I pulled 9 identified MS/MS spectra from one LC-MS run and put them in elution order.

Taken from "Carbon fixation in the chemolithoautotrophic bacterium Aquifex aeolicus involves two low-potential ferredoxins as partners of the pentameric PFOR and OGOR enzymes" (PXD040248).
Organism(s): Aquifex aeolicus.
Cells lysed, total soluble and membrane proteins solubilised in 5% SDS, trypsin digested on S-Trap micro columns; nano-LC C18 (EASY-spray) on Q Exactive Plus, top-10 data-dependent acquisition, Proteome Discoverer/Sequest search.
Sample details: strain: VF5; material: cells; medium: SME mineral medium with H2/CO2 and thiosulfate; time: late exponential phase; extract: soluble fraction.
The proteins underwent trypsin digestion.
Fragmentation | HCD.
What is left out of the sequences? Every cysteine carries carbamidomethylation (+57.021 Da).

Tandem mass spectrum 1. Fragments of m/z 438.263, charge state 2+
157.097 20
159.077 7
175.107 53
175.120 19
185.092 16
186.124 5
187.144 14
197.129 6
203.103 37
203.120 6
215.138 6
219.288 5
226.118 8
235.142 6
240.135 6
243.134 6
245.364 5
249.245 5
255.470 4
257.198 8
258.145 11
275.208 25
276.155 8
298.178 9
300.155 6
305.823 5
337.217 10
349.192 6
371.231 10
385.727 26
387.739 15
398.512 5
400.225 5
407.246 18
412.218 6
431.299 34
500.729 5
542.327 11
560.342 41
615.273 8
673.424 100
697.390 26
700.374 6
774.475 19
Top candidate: TTLEGVKK (prob. 0.99)
Interpreted peaks: 157.10 -> internal GV, 175.11 -> a2, 185.09 -> b2-H2O, 187.14 -> internal TL-CO, 197.13 -> internal TL-H2O, 203.10 -> b2, 215.14 -> internal TL, 243.13 -> internal LE, 257.20 -> y2-H2O, 275.21 -> y2, 298.18 -> b3-H2O, 300.16 -> internal LEG, 337.22 -> y6++, 387.74 -> y7++, 431.30 -> y4, 542.33 -> y5-H2O, 560.34 -> y5, 673.42 -> y6, 774.48 -> y7

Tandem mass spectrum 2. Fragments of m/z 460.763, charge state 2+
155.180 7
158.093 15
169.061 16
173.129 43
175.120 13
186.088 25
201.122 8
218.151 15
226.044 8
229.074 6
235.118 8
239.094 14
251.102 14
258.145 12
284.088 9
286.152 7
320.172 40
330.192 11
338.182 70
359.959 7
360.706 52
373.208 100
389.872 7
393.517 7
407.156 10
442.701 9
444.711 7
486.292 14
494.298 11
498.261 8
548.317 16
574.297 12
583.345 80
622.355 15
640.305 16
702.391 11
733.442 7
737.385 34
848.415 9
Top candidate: SLHPLPEK (prob. 0.99)
Interpreted peaks: 173.13 -> a2, 201.12 -> b2, 235.12 -> internal HP, 258.15 -> y2-H2O, 320.17 -> b3-H2O, 338.18 -> b3, 360.71 -> y6++, 373.21 -> y3, 486.29 -> y4, 548.32 -> b5, 583.35 -> y5, 702.39 -> y6-H2O

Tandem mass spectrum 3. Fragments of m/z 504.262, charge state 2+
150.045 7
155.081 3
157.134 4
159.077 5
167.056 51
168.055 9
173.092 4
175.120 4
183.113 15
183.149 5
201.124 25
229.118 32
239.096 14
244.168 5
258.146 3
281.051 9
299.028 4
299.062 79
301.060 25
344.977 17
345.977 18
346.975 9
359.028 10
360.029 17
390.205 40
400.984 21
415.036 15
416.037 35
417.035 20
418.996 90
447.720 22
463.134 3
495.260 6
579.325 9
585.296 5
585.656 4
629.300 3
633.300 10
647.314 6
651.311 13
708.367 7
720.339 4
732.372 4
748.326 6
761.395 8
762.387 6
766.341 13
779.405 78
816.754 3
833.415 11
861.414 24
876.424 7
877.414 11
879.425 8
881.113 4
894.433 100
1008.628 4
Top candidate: LDAERFEK (prob. 0.99)
Interpreted peaks: 201.12 -> a2, 229.12 -> b2, 258.15 -> y2-H2O, 390.21 -> y6++, 447.72 -> y7++, 495.26 -> precursor-H2O++, 579.33 -> y4, 585.30 -> b5, 708.37 -> y5, 732.37 -> b6, 761.40 -> y6-H2O, 779.41 -> y6, 833.42 -> a7, 861.41 -> b7, 876.42 -> y7-H2O, 877.41 -> y7-NH3, 894.43 -> y7

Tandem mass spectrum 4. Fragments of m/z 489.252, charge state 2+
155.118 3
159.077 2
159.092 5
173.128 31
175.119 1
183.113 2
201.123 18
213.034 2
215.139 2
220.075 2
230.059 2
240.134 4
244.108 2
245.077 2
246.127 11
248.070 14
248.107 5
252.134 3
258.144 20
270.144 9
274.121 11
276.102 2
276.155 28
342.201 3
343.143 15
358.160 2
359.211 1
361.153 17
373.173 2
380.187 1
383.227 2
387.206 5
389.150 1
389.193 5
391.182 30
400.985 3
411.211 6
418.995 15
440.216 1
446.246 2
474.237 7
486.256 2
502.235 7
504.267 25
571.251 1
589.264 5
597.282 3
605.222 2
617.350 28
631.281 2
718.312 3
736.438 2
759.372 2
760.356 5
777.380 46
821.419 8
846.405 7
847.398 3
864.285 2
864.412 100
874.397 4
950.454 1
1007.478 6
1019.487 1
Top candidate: ISCLIDEK (prob. 0.99)
Interpreted peaks: 173.13 -> a2, 183.11 -> b2-H2O, 201.12 -> b2, 220.08 -> internal SC-CO, 230.06 -> internal SC-H2O, 245.08 -> internal DE, 246.13 -> internal CL-CO, 248.07 -> internal SC, 258.14 -> y2-H2O, 274.12 -> internal CL, 276.16 -> y2, 342.20 -> internal LID, 343.14 -> b3-H2O, 358.16 -> internal IDE, 361.15 -> b3, 373.17 -> y3-H2O, 380.19 -> y6-H2O++, 387.21 -> internal CLI, 389.19 -> y6++, 391.18 -> y3, 474.24 -> b4, 486.26 -> y4-H2O, 502.24 -> internal CLID, 504.27 -> y4, 617.35 -> y5, 759.37 -> y6-H2O, 760.36 -> y6-NH3, 777.38 -> y6, 846.41 -> y7-H2O, 864.41 -> y7

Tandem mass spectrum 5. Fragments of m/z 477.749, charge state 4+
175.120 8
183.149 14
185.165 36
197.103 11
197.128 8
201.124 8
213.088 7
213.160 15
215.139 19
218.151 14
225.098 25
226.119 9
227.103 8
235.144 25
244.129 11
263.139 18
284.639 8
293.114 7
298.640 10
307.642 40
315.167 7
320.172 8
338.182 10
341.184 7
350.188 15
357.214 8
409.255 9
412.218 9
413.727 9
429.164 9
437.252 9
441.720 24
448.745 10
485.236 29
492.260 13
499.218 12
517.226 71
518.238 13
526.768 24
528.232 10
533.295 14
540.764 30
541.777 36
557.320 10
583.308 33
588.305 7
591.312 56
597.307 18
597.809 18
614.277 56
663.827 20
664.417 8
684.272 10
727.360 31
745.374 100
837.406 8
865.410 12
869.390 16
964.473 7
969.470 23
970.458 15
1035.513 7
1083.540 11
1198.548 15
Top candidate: SDKGEPIVISHPDSEVAK (prob. 0.99)
Interpreted peaks: 185.17 -> internal IV-CO, 197.10 -> internal SH-CO, 201.12 -> y2-NH3, 213.09 -> internal PD, 213.16 -> internal IV, 218.15 -> y2, 225.10 -> internal SH, 227.10 -> internal EP, 244.13 -> internal DK, 298.64 -> b6-H2O++, 307.64 -> b6++, 315.17 -> internal KGE, 320.17 -> internal ISH-H2O, 338.18 -> internal ISH, 412.22 -> internal KGEP, 429.16 -> internal PDSE, 437.25 -> internal VISH, 441.72 -> y8++, 485.24 -> y9++, 499.22 -> b5-H2O, 517.23 -> b5, 528.23 -> internal PDSEV, 533.30 -> y5, 541.78 -> y10++, 591.31 -> y11++, 614.28 -> b6, 727.36 -> b7, 745.37 -> y7, 837.41 -> b16-NH3++, 865.41 -> y8-NH3, 969.47 -> y9

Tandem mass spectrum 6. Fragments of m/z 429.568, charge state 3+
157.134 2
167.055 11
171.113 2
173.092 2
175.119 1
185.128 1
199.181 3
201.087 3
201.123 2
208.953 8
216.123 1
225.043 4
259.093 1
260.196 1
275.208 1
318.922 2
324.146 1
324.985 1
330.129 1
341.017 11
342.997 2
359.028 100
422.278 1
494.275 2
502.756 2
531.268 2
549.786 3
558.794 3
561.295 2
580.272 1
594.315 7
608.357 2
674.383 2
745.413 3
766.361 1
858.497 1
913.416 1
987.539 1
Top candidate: VAEELHWFKK (prob. 0.90)
Interpreted peaks: 171.11 -> b2, 275.21 -> y2, 422.28 -> y3, 494.28 -> y7++, 549.79 -> y8-H2O++, 558.79 -> y8++, 594.32 -> y9++, 608.36 -> y4, 745.41 -> y5, 858.50 -> y6, 987.54 -> y7

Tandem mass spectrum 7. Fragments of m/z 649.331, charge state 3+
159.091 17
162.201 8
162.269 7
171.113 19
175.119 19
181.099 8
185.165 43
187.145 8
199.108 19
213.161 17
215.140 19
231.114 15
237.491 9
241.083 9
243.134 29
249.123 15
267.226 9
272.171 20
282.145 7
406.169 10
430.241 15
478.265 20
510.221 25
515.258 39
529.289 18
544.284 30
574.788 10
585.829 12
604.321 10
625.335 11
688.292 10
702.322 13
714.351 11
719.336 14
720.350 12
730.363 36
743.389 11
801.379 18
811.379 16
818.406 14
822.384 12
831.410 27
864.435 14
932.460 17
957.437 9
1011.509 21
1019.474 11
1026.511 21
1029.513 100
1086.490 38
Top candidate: LENYQAVVPTTWNASPR (prob. 0.99)
Interpreted peaks: 159.09 -> immonium W, 171.11 -> internal AV, 175.12 -> y1, 181.10 -> internal PT-H2O, 199.11 -> internal PT, 215.14 -> a2, 243.13 -> b2, 272.17 -> y2, 430.24 -> y4, 515.26 -> y9++, 544.28 -> y5, 719.34 -> b6, 730.36 -> y6, 801.38 -> b7-NH3, 818.41 -> b7, 831.41 -> y7, 932.46 -> y8, 1011.51 -> y9-H2O, 1029.51 -> y9

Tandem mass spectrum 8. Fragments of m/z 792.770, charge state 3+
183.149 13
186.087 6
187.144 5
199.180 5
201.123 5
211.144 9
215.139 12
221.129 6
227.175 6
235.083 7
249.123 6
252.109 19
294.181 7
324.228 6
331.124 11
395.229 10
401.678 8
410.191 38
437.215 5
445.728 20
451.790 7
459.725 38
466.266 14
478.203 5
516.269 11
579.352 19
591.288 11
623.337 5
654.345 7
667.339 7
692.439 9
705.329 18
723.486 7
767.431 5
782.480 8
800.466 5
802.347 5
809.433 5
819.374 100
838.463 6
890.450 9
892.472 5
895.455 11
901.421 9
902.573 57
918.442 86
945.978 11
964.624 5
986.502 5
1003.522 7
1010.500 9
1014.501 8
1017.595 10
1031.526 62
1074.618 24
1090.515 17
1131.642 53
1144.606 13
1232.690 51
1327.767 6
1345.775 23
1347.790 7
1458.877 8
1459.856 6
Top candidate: NHPEINNVLLTGGDPLILATFK (prob. 0.99)
Interpreted peaks: 183.15 -> internal PL-CO, 187.14 -> internal LT-CO, 199.18 -> internal LL-CO, 211.14 -> internal PL, 215.14 -> internal LT, 221.13 -> internal TF-CO, 227.18 -> internal LL, 235.08 -> b2-NH3, 249.12 -> internal TF, 252.11 -> b2, 294.18 -> y2, 324.23 -> internal PLI, 331.12 -> internal TGGD, 395.23 -> y3, 401.68 -> b7-NH3++, 410.19 -> b7++, 451.79 -> y8++, 459.73 -> b8++, 466.27 -> y4, 478.20 -> b4, 516.27 -> b9++, 579.35 -> y5, 591.29 -> b5, 623.34 -> b11++, 667.34 -> internal PEINNV, 692.44 -> y6, 705.33 -> b6, 802.35 -> b7-NH3, 819.37 -> b7, 890.45 -> a8, 901.42 -> b8-NH3, 902.57 -> y8, 918.44 -> b8, 1014.50 -> b9-NH3, 1017.60 -> y9, 1031.53 -> b9, 1074.62 -> y10, 1131.64 -> y11, 1144.61 -> b10, 1232.69 -> y12, 1327.77 -> y13-H2O, 1345.78 -> y13

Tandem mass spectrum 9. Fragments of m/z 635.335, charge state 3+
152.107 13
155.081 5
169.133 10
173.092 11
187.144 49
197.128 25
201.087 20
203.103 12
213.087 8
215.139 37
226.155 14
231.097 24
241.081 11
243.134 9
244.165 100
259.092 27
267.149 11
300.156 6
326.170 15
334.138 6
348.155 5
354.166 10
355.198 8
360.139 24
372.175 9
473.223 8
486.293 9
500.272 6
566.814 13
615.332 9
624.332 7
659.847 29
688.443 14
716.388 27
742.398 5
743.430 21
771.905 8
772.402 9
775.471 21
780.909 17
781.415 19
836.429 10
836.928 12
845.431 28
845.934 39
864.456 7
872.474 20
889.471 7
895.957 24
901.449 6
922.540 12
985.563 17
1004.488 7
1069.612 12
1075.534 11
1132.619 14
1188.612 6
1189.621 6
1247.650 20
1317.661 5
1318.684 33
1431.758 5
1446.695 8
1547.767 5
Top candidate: LTEEIADFLEKELEPK (prob. 0.99)
Interpreted peaks: 187.14 -> a2, 197.13 -> b2-H2O, 203.10 -> internal TE-CO, 213.09 -> internal TE-H2O, 215.14 -> b2, 226.16 -> y2-H2O, 231.10 -> internal TE, 241.08 -> internal EE-H2O, 243.13 -> internal EI, 244.17 -> y2, 259.09 -> internal EE, 300.16 -> internal IAD, 326.17 -> b3-H2O, 334.14 -> internal ADF, 354.17 -> internal EEI-H2O, 355.20 -> y3-H2O, 360.14 -> internal TEE, 372.18 -> internal EEI, 473.22 -> b4, 486.29 -> y4, 500.27 -> internal LEKE, 566.81 -> y9++, 615.33 -> y5, 624.33 -> y10++, 659.85 -> y11++, 716.39 -> y12++, 743.43 -> y6, 771.91 -> y13-H2O++, 772.40 -> y13-NH3++, 780.91 -> y13++, 781.42 -> y13++ isotope, 836.43 -> y14-H2O++, 836.93 -> y14-NH3++, 845.43 -> y14++, 845.93 -> y14++ isotope, 872.47 -> y7, 895.96 -> y15++, 985.56 -> y8, 1132.62 -> y9, 1247.65 -> y10, 1318.68 -> y11, 1431.76 -> y12
Likely co-fragmented peptide: AEFFSPIALFK (2+), giving 201.09 -> b2, 348.16 -> b3, 688.44 -> y6, 775.47 -> y7, 922.54 -> y8, 1069.61 -> y9